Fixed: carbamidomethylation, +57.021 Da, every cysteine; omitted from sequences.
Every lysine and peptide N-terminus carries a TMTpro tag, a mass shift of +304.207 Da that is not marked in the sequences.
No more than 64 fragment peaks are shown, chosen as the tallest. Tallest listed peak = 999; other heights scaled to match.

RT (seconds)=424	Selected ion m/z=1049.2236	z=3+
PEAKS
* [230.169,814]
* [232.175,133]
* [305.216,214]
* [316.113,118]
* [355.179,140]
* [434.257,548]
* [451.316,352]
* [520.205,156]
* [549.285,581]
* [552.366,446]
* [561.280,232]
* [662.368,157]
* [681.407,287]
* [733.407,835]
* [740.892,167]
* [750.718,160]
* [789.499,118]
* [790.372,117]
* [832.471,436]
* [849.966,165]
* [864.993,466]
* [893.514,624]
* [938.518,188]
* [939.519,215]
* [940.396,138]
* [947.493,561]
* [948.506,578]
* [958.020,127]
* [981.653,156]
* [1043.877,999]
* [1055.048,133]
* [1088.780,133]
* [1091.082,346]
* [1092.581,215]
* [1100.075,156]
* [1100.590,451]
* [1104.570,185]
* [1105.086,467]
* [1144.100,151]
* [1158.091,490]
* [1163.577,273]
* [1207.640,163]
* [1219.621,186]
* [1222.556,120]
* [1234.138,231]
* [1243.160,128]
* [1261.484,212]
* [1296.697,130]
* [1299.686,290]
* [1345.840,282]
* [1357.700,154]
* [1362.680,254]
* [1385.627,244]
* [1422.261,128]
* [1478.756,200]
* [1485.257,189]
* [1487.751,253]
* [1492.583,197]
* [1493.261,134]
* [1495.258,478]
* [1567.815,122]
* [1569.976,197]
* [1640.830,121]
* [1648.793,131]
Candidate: EDIAVN[Deamidated]GEVEGKEEVEQETK, high, 98%
Modified residues: deamidation on N6
Chemical formula: C116[13C]21H224N26[15N]6O50
Calculated monoisotopic mass: 3144.6496 Da
Precursor mass error: -0.2 ppm
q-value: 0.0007
Protein match: Neurofilament medium polypeptide (NEFM, P07197)
Location: 798-817
Stretches of unproven order: G7-E14, E16-Q17
Assignments: 451.316 (y1+ +K); 552.366 (y2+ +T); 681.407 (y3+ +E); 938.518 (y5+ +EQ); 1100.075 (y14++); 434.257 (b1+ +E); 549.285 (b2+ +D); 662.368 (b3+ +I); 733.407 (b4+ +A); 832.471 (b5+ +V); 947.493 (b6+ +N[Deamidated]); 1055.048 (b14++); 1104.570 (b15++ +V); 948.506 (y11-H2O++); 1091.082 (y14-H2O++); 1234.138 (y17-NH3++); 305.216 (cleaved tag); 939.519 (y5+ isotope)

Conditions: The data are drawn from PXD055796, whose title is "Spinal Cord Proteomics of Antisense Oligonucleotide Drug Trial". The sample was sourced from Homo sapiens. Experimental condition: run type: fraction series; material: spinal cord tissue; extract: high-pH reversed-phase peptide fraction; fraction: 28. The peptides result from digestion with trypsin. For these measurements the instrument was Orbitrap Astral and fragmentation was done by HCD.